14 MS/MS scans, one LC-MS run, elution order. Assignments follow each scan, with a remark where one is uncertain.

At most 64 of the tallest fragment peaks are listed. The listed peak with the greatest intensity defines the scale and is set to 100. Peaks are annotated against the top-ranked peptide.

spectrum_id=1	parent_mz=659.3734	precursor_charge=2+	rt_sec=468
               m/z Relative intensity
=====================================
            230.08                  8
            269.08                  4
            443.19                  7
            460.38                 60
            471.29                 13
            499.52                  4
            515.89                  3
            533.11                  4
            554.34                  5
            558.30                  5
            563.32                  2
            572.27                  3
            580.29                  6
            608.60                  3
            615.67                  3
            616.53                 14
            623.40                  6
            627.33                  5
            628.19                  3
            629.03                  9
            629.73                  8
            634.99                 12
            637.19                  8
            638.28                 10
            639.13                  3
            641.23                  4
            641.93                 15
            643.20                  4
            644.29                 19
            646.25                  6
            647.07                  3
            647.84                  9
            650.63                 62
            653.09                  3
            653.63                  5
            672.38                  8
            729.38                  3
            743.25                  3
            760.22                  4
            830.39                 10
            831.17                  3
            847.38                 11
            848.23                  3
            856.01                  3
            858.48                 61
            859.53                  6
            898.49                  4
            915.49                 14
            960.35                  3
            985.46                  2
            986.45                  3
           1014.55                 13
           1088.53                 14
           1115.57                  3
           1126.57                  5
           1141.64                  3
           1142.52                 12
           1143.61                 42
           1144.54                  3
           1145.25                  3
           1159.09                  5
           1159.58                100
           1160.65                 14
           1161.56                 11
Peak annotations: 460.38 y4, 646.25 y6 +GE, 847.38 y8 +SN, 471.29 b2 +K(+229.16)I, 558.30 b3 +S, 672.38 b4 +N, 729.38 b5 +G, 858.48 b6 +E, 915.49 b7 +G, 1014.55 b8 +V, 1143.61 b9 +E, 443.19 y4-NH3, 743.25 y7-NH3, 830.39 y8-NH3, 898.49 b7-NH3, 1126.57 b9-NH3, 1115.57 a9, 650.63 precursor-H2O++, 647.07 y6 13C, 848.23 y8 13C, 859.53 b6 13C, 1144.54 b9 13C
Possible peptides:
1. K(+229.16)ISNGEGVER 98%
Calculated mass: 1316.7251 Da
Intensity explained: 49%
Bonds covered: 8 of 9
Species: Escherichia coli
Precursor neutral mass: 1316.732 Da

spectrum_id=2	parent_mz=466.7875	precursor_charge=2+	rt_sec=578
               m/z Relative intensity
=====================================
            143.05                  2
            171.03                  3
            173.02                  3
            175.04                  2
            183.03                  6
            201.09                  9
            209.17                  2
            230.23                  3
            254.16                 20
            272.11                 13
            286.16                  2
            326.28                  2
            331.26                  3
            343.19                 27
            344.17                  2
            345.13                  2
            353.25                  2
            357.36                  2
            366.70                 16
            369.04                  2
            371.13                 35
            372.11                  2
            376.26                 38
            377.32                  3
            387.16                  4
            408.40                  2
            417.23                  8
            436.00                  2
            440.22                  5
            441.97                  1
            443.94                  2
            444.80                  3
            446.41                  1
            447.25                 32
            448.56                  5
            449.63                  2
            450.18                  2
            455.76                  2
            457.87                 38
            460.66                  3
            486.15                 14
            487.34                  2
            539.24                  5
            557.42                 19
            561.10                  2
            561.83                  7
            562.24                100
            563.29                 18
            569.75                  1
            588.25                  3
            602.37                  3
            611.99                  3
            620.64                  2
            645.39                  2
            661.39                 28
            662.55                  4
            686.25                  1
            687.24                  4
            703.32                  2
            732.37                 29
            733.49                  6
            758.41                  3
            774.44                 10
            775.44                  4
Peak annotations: 376.26 y1 +K(+229.16), 447.25 y2 +A, 562.24 y3 +D, 661.39 y4 +V, 732.37 y5 +A, 366.70 y5++, 417.23 y6++ +T, 201.09 b2 +VT, 272.11 b3 +A, 371.13 b4 +V, 486.15 b5 +D, 557.42 b6 +A, 183.03 b2-H2O, 254.16 b3-H2O, 353.25 b4-H2O, 539.24 b6-H2O, 173.02 a2, 343.19 a4, 457.87 precursor-H2O++, 372.11 b4 13C, 377.32 y1 13C, 487.34 b5 13C, 563.29 y3 13C, 662.55 y4 13C, 733.49 y5 13C
Possible peptides:
1. VTAVDAK(+229.16) 99%
Calculated mass: 931.5541 Da
Intensity explained: 82%
Bonds covered: 6 of 6
Species: Escherichia coli
Precursor neutral mass: 931.560 Da

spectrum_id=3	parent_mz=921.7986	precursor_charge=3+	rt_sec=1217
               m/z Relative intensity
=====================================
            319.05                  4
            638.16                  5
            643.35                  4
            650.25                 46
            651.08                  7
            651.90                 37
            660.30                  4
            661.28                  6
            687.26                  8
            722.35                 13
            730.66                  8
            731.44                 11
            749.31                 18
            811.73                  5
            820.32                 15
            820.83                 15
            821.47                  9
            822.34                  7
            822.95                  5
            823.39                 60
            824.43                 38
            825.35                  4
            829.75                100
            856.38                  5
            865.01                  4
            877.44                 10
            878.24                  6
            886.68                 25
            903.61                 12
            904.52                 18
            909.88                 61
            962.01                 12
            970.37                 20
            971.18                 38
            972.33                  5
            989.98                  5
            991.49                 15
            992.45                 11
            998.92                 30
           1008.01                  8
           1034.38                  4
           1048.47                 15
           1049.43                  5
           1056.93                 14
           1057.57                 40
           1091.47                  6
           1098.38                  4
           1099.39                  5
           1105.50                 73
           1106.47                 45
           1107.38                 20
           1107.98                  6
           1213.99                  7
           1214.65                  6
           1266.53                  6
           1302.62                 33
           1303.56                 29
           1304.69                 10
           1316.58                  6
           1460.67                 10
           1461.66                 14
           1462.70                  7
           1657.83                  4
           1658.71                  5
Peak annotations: 319.05 y3 +SGR, 650.25 y6 +TTE, 749.31 y7 +V, 820.32 y8 +A, 1034.38 y10 +IT, 1091.47 y11 +G, 1302.62 y13 +PN, 651.90 y13++, 829.75 y17++, 886.68 y18++ +N, 971.18 y20++ +PA, 660.30 b4, 823.39 b5 +Y, 991.49 b7 +PA, 1105.50 b8 +N, 1461.66 b12, 731.44 b12++, 1008.01 b18++, 1057.57 b19++ +V, 1107.98 b20++ +T, 1266.53 b23++ +TES, 820.83 y17-H2O++, 962.01 y20-H2O++, 722.35 b12-H2O++, 856.38 b15-H2O++, 998.92 b18-H2O++, 1048.47 b19-H2O++, 1213.99 b22-H2O++, 651.08 y6 13C, 824.43 b5 13C, 992.45 b7 13C, 1106.47 b8 13C, 1303.56 y13 13C, 1462.70 b12 13C
Possible peptides:
1. (+229.16)-VTETYPANPN(+0.98)GSPNGITAVTTESGR 40%
2. (+229.16)-VTETYPANPNGSPN(+0.98)GITAVTTESGR 30%
3. (+229.16)-VTETYPAN(+0.98)PNGSPNGITAVTTESGR 5%
The site of the modification is ambiguous.
Precursor neutral mass: 2762.374 Da

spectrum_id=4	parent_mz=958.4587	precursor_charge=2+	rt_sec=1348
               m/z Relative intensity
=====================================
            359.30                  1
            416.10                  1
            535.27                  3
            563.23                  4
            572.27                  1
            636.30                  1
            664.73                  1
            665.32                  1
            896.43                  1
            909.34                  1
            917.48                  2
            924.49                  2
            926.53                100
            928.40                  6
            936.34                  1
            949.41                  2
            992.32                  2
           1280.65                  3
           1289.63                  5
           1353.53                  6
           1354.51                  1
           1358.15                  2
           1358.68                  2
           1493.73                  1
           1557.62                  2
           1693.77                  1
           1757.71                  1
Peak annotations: 636.30 y6, 1353.53 y13, 563.23 b3 +(+229.16)-EGF, 924.49 b6 +PTY, 1280.65 b10, 917.48 y9-H2O, 535.27 a3, 1354.51 y13 13C
Possible peptides:
1. (+229.16)-EGFPTYGGLEGGAM(+15.99)ER 85%
Calculated mass: 1914.8985 Da
Intensity explained: 15%
Bonds covered: 3 of 15
Species: Escherichia coli
Precursor neutral mass: 1914.903 Da

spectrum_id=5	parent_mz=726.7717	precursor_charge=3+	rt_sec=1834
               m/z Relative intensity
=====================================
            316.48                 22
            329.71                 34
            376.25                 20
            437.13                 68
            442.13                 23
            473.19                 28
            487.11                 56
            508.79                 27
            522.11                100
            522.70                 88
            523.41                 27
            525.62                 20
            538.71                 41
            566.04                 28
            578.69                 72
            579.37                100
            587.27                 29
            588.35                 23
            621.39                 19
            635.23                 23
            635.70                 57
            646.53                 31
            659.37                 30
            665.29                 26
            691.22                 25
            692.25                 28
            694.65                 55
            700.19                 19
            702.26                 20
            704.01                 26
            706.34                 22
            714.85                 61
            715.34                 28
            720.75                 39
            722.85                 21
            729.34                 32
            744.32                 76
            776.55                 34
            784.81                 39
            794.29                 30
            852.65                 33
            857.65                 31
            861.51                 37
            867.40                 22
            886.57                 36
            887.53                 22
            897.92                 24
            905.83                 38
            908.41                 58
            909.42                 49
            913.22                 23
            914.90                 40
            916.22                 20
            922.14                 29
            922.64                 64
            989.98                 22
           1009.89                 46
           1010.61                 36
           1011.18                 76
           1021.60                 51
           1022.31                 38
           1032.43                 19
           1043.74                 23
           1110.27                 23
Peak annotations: 794.29 y7, 908.41 y8 +N, 1021.60 y9 +L, 587.27 b1 +(+229.16)-K(+229.16), 329.71 b2++ +A, 487.11 b5++ +SQV, 1043.74 b6 +A, 635.70 b8++ +IL, 784.81 b11++ +NAN, 706.34 y6-NH3, 720.75 precursor-H2O+++
Possible peptides:
1. (+229.16)-K(+229.16)ASQVAILNANYIASR as its M+1 isotope 99%
Calculated mass: 2176.2734 Da
Intensity explained: 18%
Bonds covered: 8 of 15
Species: Escherichia coli
Precursor neutral mass: 2177.293 Da (M+1 peak)

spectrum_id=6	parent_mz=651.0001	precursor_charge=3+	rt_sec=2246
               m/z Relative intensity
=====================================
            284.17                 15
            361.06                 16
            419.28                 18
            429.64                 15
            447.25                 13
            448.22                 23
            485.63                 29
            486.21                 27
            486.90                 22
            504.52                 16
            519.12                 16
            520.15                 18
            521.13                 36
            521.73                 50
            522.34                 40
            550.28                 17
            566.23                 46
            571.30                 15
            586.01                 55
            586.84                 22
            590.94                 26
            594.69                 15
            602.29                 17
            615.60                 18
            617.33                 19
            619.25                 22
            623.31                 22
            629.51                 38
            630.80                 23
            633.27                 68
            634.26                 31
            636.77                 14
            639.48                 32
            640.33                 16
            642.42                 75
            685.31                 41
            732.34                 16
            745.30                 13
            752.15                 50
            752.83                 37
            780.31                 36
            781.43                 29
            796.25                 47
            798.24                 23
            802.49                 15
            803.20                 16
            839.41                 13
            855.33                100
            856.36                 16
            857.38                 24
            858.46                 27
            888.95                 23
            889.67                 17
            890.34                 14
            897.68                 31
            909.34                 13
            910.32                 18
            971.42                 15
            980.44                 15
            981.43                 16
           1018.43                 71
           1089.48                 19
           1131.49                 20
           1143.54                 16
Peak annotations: 361.06 y3 +DAR, 448.22 y4 +S, 519.12 y5 +A, 633.27 y6 +N, 780.31 y7 +F, 909.34 y8 +E, 980.44 y9 +A, 745.30 b4, 858.46 b5 +L, 971.42 b6 +L, 521.73 b7++ +A, 752.15 b11++, 796.25 b12++ +S, 888.95 b14++ +DA, 634.26 y6 13C
Possible peptides:
1. (+229.16)-Q(+0.98)QEELLAEFNASDAR 45%
2. (+229.16)-QQ(+0.98)EELLAEFNASDAR 30%
3. (+229.16)-QQEELLAEFNASDAR as its M+1 isotope 15%
Species: Escherichia coli
Precursor neutral mass: 1949.978 Da

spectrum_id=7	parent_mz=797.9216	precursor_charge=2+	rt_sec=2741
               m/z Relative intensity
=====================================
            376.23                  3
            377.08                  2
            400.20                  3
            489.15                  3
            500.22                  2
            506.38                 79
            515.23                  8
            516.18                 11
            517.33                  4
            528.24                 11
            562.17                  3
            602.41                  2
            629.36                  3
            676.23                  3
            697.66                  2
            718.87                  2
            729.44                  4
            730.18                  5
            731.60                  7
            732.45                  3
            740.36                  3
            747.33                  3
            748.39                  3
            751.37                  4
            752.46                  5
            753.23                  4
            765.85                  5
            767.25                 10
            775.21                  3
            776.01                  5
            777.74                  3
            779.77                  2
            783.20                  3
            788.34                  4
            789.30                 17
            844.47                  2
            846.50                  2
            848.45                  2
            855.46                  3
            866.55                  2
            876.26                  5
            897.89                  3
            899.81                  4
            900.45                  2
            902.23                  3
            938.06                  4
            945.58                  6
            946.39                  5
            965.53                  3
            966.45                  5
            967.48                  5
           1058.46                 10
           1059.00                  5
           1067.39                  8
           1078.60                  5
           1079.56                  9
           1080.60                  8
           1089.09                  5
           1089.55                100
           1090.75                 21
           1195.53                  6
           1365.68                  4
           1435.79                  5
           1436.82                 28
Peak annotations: none made
Possible peptides: unknown
Precursor neutral mass: 1593.829 Da

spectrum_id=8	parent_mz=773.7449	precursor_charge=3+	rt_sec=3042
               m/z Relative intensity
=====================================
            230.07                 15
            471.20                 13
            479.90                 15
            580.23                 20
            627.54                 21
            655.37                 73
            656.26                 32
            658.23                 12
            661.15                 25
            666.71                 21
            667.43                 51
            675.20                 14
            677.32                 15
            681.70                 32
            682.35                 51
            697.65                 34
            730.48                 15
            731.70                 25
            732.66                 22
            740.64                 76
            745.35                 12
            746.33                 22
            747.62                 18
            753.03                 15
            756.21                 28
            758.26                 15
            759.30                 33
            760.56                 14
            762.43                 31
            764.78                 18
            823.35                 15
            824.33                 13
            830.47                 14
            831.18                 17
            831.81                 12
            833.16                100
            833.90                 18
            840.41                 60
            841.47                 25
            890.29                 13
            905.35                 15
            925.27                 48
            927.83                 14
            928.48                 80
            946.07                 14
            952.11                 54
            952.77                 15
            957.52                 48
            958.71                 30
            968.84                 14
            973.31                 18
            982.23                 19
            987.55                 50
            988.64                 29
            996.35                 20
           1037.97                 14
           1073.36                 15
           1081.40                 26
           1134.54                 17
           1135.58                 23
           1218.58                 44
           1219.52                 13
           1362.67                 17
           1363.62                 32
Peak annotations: 655.37 y6, 840.41 y8 +GQ, 987.55 y9 +F, 1134.54 y10 +F, 1362.67 y12 +PM, 681.70 y12++, 746.33 y13++ +E, 925.27 y14++ +K(+229.16), 697.65 y16+++ +QL, 230.07 b2 +ND, 471.20 b4 +QL, 957.52 b6 +K(+229.16)E, 666.71 b9++ +PMF, 740.64 b10++ +F, 833.16 b12++ +GQ, 1037.97 b16++, 1073.36 b17++ +A, 823.35 y8-NH3, 656.26 y6 13C, 841.47 y8 13C, 958.71 b6 13C, 988.64 y9 13C
Possible peptides:
1. NDQLK(+229.16)EPMFFGQPVNVAR 99%
Calculated mass: 2318.2044 Da
Intensity explained: 45%
Bonds covered: 10 of 17
Species: Escherichia coli
Precursor neutral mass: 2318.213 Da

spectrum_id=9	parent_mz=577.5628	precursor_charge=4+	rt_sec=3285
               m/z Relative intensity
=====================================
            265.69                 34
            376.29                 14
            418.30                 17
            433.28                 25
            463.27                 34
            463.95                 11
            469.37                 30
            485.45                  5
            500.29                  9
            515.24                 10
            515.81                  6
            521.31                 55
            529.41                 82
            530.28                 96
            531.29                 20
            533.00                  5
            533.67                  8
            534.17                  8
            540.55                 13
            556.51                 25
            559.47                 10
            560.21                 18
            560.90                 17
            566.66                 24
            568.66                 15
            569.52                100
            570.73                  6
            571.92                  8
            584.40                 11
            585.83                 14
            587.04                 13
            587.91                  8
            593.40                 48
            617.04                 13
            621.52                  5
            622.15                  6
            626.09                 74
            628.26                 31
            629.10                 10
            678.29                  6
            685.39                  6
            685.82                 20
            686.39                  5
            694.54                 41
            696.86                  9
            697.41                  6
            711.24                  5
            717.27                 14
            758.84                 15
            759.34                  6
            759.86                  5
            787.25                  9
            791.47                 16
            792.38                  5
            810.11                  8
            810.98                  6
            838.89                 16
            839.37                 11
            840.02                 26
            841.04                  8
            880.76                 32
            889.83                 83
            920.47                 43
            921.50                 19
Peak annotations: 376.29 y1 +K(+229.16), 433.28 y2 +G, 530.28 y3 +P, 265.69 y3++, 533.67 y8++, 569.52 y9++ +A, 626.09 y10++ +I, 694.54 y11++ +H, 463.27 y11+++, 758.84 y12++ +E, 418.30 b2 +(+229.16)-GM, 515.24 b3 +P, 628.26 b4 +L, 791.47 b5 +Y, 920.47 b6 +E, 529.41 b7++ +H, 585.83 b8++ +I, 621.52 b9++ +A, 696.86 b10++ +E(+21.98), 838.89 b13++ +LNG, 889.83 b14++ +T, 685.39 y11-H2O++, 531.29 y3 13C, 629.10 b4 13C, 792.38 b5 13C, 921.50 b6 13C
Possible peptides:
1. (+229.16)-GMPLYEHIAELNGTPGK(+229.16), carrying a sodium ion in place of a proton (+21.982 Da) at an undetermined site 90%
Species: Escherichia coli
Precursor neutral mass: 2306.222 Da

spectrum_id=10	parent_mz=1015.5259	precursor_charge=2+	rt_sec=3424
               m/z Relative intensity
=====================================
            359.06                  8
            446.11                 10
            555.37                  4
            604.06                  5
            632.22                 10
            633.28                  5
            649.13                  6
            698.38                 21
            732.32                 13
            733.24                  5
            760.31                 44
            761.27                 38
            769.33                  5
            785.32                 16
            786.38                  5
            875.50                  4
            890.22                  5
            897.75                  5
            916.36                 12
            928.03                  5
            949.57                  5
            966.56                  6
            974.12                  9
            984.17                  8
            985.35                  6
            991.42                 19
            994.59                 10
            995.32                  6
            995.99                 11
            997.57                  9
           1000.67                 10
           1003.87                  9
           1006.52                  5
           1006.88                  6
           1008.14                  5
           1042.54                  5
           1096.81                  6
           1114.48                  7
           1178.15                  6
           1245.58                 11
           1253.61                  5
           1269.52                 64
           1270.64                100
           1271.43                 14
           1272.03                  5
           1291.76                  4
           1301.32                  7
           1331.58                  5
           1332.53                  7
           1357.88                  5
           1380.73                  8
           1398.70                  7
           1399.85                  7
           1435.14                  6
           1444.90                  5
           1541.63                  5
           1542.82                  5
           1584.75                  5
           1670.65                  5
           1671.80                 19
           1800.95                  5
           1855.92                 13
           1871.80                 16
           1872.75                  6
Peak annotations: 698.38 y6, 785.32 y7 +S, 916.36 y8 +M, 1270.64 y11 +PQQ(+0.98), 1398.70 y12 +Q, 1584.75 y13 +W, 1671.80 y14 +S, 359.06 b1 +(+229.16)-E, 446.11 b2 +S, 632.22 b3 +W, 760.31 b4 +Q, 1114.48 b7 +PQQ(+0.98), 1245.58 b8 +M, 1332.53 b9 +S, 1855.92 b14, 1253.61 y11-NH3, 1380.73 y12-H2O, 732.32 a4, 1006.52 precursor-H2O++, 633.28 b3 13C, 786.38 y7 13C, 1399.85 y12 13C
Possible peptides:
1. (+229.16)-ESWQPQQ(+0.98)MSPLALER 90%
2. (+229.16)-ESWQPQ(+0.98)QMSPLALER 10%
The site of the modification is ambiguous.
Calculated mass: 2029.0142 Da
Intensity explained: 47%
Bonds covered: 8 of 14
Species: Escherichia coli
Precursor neutral mass: 2029.037 Da

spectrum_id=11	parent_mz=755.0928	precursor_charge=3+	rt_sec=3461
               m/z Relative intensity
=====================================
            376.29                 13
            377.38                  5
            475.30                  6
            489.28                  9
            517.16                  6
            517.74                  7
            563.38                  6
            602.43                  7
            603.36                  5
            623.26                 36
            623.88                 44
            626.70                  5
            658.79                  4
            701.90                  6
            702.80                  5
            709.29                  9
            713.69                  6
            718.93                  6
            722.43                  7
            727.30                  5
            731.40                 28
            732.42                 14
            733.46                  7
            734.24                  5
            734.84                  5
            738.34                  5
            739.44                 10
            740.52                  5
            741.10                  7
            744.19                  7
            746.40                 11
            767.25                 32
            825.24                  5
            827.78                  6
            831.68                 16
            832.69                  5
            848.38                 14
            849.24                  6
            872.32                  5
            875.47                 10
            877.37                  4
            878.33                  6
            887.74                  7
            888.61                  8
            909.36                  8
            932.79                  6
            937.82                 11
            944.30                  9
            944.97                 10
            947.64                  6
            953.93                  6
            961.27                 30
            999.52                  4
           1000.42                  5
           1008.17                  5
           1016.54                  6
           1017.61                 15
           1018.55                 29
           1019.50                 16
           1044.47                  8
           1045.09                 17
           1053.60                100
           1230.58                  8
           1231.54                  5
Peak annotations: 376.29 y1 +K(+229.16), 489.28 y2 +I, 602.43 y3 +I, 731.40 y4 +E, 947.64 y6 +TD, 1018.55 y7 +A, 1230.58 y9 +PD, 961.27 y14++, 563.38 b3 +(+229.16)-LGY, 877.37 b5 +WQ, 623.26 b8++ +RPD, 658.79 b9++ +A, 709.29 b10++ +T, 767.25 b11++ +D, 831.68 b12++ +E, 944.97 b14++ +II, 1016.54 b6-NH3, 732.42 y4 13C, 1019.50 y7 13C, 1231.54 y9 13C
Possible peptides:
1. (+229.16)-LGYWQRPDATDEIIK(+229.16) 99%
Calculated mass: 2262.2414 Da
Intensity explained: 40%
Bonds covered: 11 of 14
Precursor neutral mass: 2262.257 Da

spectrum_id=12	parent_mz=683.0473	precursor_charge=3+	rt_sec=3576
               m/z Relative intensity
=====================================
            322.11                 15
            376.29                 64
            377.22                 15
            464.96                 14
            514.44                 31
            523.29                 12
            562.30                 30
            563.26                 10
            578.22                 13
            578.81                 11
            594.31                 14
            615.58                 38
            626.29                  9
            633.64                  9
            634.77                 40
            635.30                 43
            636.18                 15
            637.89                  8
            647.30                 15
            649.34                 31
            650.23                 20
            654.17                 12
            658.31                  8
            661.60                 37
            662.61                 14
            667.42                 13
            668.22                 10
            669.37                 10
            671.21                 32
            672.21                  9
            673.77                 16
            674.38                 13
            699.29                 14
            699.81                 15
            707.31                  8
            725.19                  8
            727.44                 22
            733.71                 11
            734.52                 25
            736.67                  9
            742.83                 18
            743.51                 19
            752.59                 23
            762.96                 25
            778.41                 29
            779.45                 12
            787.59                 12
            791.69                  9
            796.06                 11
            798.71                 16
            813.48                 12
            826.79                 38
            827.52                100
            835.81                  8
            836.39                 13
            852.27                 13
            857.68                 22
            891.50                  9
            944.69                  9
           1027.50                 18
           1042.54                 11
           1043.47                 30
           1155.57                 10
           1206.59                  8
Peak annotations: 376.29 y1 +K(+229.16), 562.30 y2 +W, 649.34 y3 +S, 778.41 y4 +E, 891.50 y5 +L, 464.96 b6++, 1027.50 b7 +V, 514.44 b7++, 1155.57 b8 +Q, 578.22 b8++, 635.30 b9++ +L, 699.81 b10++ +E, 742.83 b11++ +S, 826.79 b12-H2O++, 835.81 b12++ or y11-H2O++, 377.22 y1 13C, 563.26 y2 13C, 779.45 y4 13C
Possible peptides:
1. (+229.16)-AGQWQQVQLESWK(+229.16) as its M+1 isotope 85%
Calculated mass: 2045.1100 Da
Intensity explained: 34%
Bonds covered: 7 of 12
Species: Escherichia coli
Precursor neutral mass: 2046.120 Da (M+1 peak)

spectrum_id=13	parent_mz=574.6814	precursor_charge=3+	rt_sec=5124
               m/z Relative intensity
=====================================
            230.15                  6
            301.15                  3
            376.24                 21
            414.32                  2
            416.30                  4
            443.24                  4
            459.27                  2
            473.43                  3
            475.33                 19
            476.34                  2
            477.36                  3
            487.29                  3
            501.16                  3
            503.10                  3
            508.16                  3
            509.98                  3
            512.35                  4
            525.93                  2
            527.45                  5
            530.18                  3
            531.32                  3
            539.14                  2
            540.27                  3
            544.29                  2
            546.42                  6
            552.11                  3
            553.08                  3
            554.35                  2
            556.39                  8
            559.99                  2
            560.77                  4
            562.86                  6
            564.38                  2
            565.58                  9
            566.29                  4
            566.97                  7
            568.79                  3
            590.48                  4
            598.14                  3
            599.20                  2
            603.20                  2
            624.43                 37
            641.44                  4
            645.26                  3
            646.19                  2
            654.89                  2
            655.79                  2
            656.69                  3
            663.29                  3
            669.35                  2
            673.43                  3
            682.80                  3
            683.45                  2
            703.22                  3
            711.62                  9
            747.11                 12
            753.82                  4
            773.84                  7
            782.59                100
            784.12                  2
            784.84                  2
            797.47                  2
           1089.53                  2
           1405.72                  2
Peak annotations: 376.24 y1 +K(+229.16), 475.33 y2 +V, 590.48 y3 +D, 562.86 y9++, 654.89 y11++ +LA, 711.62 y12++ +I, 301.15 b1 +(+229.16)-A, 414.32 b2 +I, 797.47 b7, 566.97 b10++ +IAE(+21.98), 624.43 b11++ +D, 476.34 y2 13C
Possible peptides:
1. (+229.16)-AILAAAGIAEDVK(+229.16) + a sodium ion in place of a proton (+21.982 Da) (site open) 90%
Species: Escherichia coli
Precursor neutral mass: 1721.022 Da

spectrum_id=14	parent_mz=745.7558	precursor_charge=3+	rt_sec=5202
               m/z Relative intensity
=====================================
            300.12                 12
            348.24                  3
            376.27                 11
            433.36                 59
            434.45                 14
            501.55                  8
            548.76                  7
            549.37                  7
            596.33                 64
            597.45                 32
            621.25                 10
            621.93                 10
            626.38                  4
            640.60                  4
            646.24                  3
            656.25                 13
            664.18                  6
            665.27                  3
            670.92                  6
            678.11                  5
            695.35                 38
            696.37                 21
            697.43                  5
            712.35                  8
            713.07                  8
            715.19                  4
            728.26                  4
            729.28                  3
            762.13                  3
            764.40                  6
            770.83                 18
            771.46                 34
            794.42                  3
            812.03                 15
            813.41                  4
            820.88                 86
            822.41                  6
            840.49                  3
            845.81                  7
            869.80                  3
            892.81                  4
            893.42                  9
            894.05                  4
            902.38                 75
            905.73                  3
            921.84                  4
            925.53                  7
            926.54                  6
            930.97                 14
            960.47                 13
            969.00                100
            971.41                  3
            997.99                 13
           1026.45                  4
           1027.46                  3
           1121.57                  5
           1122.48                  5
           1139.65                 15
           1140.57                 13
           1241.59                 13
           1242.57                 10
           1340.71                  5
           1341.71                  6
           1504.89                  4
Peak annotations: 376.27 y1 +K(+229.16), 433.36 y2 +G, 596.33 y3 +Y, 695.35 y4 +V, 348.24 y4++, 548.76 y8++, 656.25 y10++ +TI, 969.00 y16++, 300.12 b3 +DAI, 626.38 b6 +PTQ, 925.53 b9 +SVL, 1026.45 b10 +T, 1139.65 b11 +I, 621.25 b12++ +T, 770.83 b15++ +SNV, 820.88 b16++ +V, 902.38 b17++ +Y, 930.97 b18++ +G, 1504.89 y12-H2O, 1121.57 b11-H2O, 712.35 y11++ or b14-H2O++, 893.42 b17-H2O++ or b17-NH3++, 434.45 y2 13C, 597.45 y3 13C, 696.37 y4 13C, 1027.46 b10 13C, 1122.48 b11-H2O 13C, 1140.57 b11 13C
Possible peptides:
1. DAIPTQSVLTITSNVVYGK(+229.16) 99%
Calculated mass: 2234.2361 Da
Intensity explained: 73%
Bonds covered: 10 of 18
Species: Escherichia coli
Precursor neutral mass: 2234.246 Da

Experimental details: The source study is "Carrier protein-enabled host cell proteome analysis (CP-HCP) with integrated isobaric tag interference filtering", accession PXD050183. The origin of the sample is Escherichia coli. The study tests how a high-abundance recombinant protein (BSA) interferes with quantification of E. coli host cell proteins in TMT-multiplexed carrier-proteome experiments. It compares MS2 and MS3 (SPS with real-time search) acquisition methods and introduces an interference detection channel to flag co-isolation and co-fragmentation. Experimental condition: strain: DH5-alpha; material: cell lysate digest; medium: LB broth. Enzymatic digestion was performed using trypsin. Measured on Orbitrap Fusion (CID). The fragment scans are low resolution (about ±0.5 m/z).